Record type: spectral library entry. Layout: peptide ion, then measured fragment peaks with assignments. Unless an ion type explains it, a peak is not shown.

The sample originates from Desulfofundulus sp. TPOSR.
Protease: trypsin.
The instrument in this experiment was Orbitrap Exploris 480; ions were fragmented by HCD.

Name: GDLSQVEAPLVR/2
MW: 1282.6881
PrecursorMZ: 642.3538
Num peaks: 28
101.0713 5 imm Q
173.0561 3 b2+
175.1197 13 y1+
183.1133 3 int(LS-H2O)
201.1243 6 int(LS)
216.0986 14 int(SQ)
286.1408 13 b3+
311.1732 3 int(LSQ-H2O)
315.1687 3 int(SQV)
329.1846 3 int(LSQ)
355.1629 8 b4-H2O+
373.1734 11 b4+
447.2659 9 y8-H2O++
467.2999 4 y4-NH3+
483.2209 6 b5-H2O+
484.3260 34 y4+
491.2747 3 y9-NH3++
501.2300 4 b5+
555.3640 42 y5+
600.3030 4 b6+
666.3970 3 y6-H2O+
684.4064 100 y6+
783.4755 83 y7+
893.5223 3 y8-H2O+
894.5104 10 y8-NH3+
911.5340 32 y8+
981.5441 5 y9-NH3+
998.5669 33 y9+
Reliability: 99%

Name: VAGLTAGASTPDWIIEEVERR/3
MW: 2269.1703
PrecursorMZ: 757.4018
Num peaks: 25
143.1185 19 a2+
171.1133 20 b2+
175.1199 7 y1+
215.1405 4 int(LT)
228.1353 45 b3+
242.1514 6 int(AGL)
254.1522 5 int(GLT-H2O)
272.1632 7 int(GLT)
313.2259 21 a4+
331.2220 7 y2+
341.2208 6 b4+
343.1986 4 int(AGLT)
424.2596 4 b5-H2O+
615.3371 33 y9++
721.3770 13 y11++
771.8997 9 y12++
815.4206 27 y13++
850.9433 17 y14++
879.4506 95 y15++
913.4845 4 y7-NH3+
914.9688 76 y16++
965.4922 100 y17++
1050.5513 26 y19++
1229.6718 4 y9+
1424.7307 5 y11-NH3+
Reliability: 99%

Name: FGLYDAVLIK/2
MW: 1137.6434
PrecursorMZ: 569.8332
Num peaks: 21
120.0813 100 imm F
129.1031 5 y1-H2O+
136.0761 15 imm Y
143.1184 21 int(GL-CO)
147.1134 10 y1+
171.1132 15 int(GL)
177.1031 14 a2+
205.0979 36 b2+
260.1987 11 y2+
284.1998 5 int(AVL)
286.1409 41 int(DAV)
318.1814 12 b3+
373.2830 15 y3+
399.2257 24 int(DAVL)
449.2055 9 int(GLYD)
472.3509 6 y4+
543.3893 17 y5+
658.4152 40 y6+
821.4793 62 y7+
934.5607 17 y8+
991.5893 35 y9+
Reliability: 99%

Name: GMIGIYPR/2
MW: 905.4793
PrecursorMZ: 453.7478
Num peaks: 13
104.0539 5 imm M
136.0759 6 imm Y
161.0752 17 a2+
171.1136 4 int(IG)
175.1197 10 y1+
189.0699 17 b2+
255.1468 11 y2-NH3+
272.1728 7 y2+
418.2101 4 y3-NH3+
435.2375 18 y3+
548.3212 14 y4+
605.3428 100 y5+
718.4273 32 y6+
Reliability: 99%

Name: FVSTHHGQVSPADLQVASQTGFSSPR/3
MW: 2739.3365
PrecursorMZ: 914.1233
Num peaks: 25
175.1204 13 y1+
272.1737 16 y2+
284.1270 31 int(PAD)
371.1598 13 int(SPAD)
446.2363 13 y4+
525.2711 18 int(PADLQ)
540.7728 13 b10++
624.8162 17 b12++
650.3311 37 y6+
682.3254 66 b13++
682.8263 100 b13++ M+1
738.8732 20 b14++
739.3785 34 b14++ M+1
751.3815 37 y7+
802.9105 39 b15++
879.4478 21 y8+
894.4388 14 b8+
966.4621 75 y9+
993.4780 22 b9+
1037.5073 90 y10+
1062.5232 25 b10-H2O+
1080.5420 22 b10+
1119.5382 12 y11-NH3+
1136.5914 39 y11+
1264.6569 17 y12+
Reliability: 99%